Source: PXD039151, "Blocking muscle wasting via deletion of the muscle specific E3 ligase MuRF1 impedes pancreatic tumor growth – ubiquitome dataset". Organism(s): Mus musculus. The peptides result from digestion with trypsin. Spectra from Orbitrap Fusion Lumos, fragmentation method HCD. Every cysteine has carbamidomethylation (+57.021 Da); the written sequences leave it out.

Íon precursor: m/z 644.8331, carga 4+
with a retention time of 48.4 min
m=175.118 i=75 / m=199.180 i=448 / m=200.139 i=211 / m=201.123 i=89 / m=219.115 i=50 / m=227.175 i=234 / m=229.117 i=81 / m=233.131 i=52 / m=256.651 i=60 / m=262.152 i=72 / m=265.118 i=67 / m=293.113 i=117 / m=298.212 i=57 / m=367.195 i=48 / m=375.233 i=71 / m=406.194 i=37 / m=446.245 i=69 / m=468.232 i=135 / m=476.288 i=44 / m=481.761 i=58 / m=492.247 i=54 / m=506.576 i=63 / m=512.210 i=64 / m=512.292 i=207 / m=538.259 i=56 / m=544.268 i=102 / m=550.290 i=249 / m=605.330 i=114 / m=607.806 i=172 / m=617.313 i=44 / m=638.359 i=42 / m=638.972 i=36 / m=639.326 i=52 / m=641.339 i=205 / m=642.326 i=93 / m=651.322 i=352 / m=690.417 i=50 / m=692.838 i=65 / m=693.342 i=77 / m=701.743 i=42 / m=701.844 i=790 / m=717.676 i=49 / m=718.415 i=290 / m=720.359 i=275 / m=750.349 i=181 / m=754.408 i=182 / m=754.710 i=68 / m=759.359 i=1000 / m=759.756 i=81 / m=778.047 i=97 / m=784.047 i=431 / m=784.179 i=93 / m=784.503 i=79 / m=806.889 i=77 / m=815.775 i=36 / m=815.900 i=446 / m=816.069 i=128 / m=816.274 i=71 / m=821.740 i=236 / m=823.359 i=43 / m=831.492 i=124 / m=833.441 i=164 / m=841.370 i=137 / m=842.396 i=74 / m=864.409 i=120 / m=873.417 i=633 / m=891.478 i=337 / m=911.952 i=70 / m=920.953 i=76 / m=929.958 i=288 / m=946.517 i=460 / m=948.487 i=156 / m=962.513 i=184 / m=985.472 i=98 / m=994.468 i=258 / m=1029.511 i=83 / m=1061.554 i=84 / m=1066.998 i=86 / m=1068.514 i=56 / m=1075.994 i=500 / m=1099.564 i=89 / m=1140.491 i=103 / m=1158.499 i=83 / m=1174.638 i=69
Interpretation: ILAKYEIDLDTSDHAHLEHISR
Match confidence: high
Modified residues: none; Monoisotopic mass: 2575.3031 Da; Precursor mass error: +0.1 ppm
Peak annotations:
- 175.118: y1+
- 199.180: a2+
- 200.139: AK internal
- 201.123: IS internal
- 227.175: b2+
- 229.117: ID internal
- 256.651: y4++
- 262.152: y2+
- 265.118: YE-CO internal
- 293.113: YE internal
- 298.212: b3+
- 367.195: y9+++
- 375.233: y3+
- 406.194: YEI internal
- 446.245: y7++
- 468.232: y12+++
- 476.288: LAKY internal
- 481.761: y8++
- 492.247: AKYE internal
- 506.576: y13+++
- 512.292: y4+
- 544.268: y14+++
- 550.290: y9++
- 607.806: y10++
- 641.339: y5+
- 642.326: y11-H2O++
- 651.322: y11++
- 690.417: a6+
- 692.838: y12-H2O++
- 693.342: y12-NH3++
- 701.844: y12++
- 717.676: y18+++
- 718.415: b6+
- 750.349: y13-H2O++
- 754.408: y6+
- 759.359: y13++
- 784.047: y20+++
- 806.889: y14-H2O++
- 815.900: y14++
- 821.740: y21+++
- 831.492: b7+
- 864.409: y15-H2O++
- 873.417: y15++
- 891.478: y7+
- 911.952: b16++
- 920.953: y16-H2O++
- 929.958: y16++
- 946.517: b8+
- 962.513: y8+
- 985.472: y17-H2O++
- 994.468: y17++
- 1066.998: y18-H2O++
- 1075.994: y18++
- 1099.564: y9+
- 1174.638: b10+